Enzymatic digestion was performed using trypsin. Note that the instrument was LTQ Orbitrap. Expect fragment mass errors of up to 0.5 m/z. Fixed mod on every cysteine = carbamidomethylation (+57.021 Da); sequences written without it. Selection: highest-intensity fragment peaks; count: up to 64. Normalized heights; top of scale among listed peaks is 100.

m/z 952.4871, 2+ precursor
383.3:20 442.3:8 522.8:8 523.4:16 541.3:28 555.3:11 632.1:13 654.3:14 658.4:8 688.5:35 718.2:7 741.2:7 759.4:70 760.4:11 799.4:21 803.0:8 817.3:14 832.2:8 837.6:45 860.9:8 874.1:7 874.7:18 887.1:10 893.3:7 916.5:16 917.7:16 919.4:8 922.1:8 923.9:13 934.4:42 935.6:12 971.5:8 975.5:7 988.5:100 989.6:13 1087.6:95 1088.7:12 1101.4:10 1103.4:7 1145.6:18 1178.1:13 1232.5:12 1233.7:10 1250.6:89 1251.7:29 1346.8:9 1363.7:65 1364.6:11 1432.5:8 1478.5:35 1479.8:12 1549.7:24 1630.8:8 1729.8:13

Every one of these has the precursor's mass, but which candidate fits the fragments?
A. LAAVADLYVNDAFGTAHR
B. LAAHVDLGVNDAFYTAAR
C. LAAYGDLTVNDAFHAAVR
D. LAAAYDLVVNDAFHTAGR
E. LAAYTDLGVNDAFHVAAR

Answer: A
Matching b and y ions: 17 for A, 3 for B, 3 for C, 13 for D and 2 for E.

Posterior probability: 0.99
Assigned peaks:
m/z 383.3: y3
m/z 688.5: y6
m/z 759.4: y7
m/z 988.5: y9
m/z 1087.6: y10
m/z 1250.6: y11
m/z 1363.7: y12
m/z 1549.7: y14
m/z 654.3: b7
m/z 817.3: b8
m/z 916.5: b9
m/z 1145.6: b11
m/z 1729.8: b17
m/z 971.5: y9-NH3
m/z 1232.5: y11-H2O
m/z 1630.8: y15-H2O
m/z 887.1: y17-H2O++
m/z 799.4: b8-H2O
m/z 523.4: b6-H2O or y5-H2O
m/z 541.3: y5 or b6
m/z 1346.8: b13-NH3 or y12-NH3
m/z 760.4: y7 13C
m/z 989.6: y9 13C
m/z 1088.7: y10 13C
m/z 1233.7: y11-H2O 13C
m/z 1251.7: y11 13C
m/z 1364.6: y12 13C